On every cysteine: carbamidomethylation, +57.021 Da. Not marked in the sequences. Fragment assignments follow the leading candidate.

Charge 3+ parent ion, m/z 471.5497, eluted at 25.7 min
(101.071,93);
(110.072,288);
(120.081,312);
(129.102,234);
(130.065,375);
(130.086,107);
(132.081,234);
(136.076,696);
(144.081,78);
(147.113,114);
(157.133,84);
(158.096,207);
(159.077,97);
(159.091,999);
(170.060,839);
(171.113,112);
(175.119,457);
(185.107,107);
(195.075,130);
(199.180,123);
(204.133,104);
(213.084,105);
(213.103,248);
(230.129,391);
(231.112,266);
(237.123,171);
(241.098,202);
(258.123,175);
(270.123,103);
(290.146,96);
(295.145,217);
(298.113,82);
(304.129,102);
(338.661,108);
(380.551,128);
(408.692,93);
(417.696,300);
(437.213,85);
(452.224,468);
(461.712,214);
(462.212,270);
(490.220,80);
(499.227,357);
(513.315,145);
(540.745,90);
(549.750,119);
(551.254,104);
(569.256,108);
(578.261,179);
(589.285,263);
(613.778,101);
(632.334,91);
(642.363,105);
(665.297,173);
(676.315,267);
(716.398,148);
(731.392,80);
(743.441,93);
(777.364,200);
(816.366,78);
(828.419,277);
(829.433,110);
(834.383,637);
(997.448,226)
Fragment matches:
| m/z | ion |
|---|---|
| 175.119 | y(1) |
| 452.224 | y(4) |
| 589.285 | y(5) |
| 295.145 | y(5)++ |
| 676.315 | y(6) |
| 338.661 | y(6)++ |
| 777.364 | y(7) |
| 834.383 | y(8) |
| 417.696 | y(8)++ |
| 997.448 | y(9) |
| 499.227 | y(9)++ |
| 549.750 | y(10)++ |
| 578.261 | y(11)++ |
| 613.778 | y(12)++ |
| 258.123 | b(2) |
| 816.366 | y(8)-H2O |
| 408.692 | y(8)-H2O++ |
| 490.220 | y(9)-H2O++ |
| 540.745 | y(10)-H2O++ |
| 569.256 | y(11)-H2O++ |
| 230.129 | a(2) |
| 159.077 | int GT |
| 110.072 | Imm-H |
| 136.076 | Imm-Y |
| 159.091 | Imm-W |
Putative IDs:
1) WAGTYGTSHGGYR (confident)
Formula: C63H85N19O19 | Calculated mass: 1411.6269 Da | Backbone bonds with an ion: 10 of 12 | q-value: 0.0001 | Precursor neutral mass: 1411.627 Da

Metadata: Organism: Toxoplasma gondii GT1. Enzymatic digestion was performed using trypsin. For these measurements the instrument was Q Exactive Plus.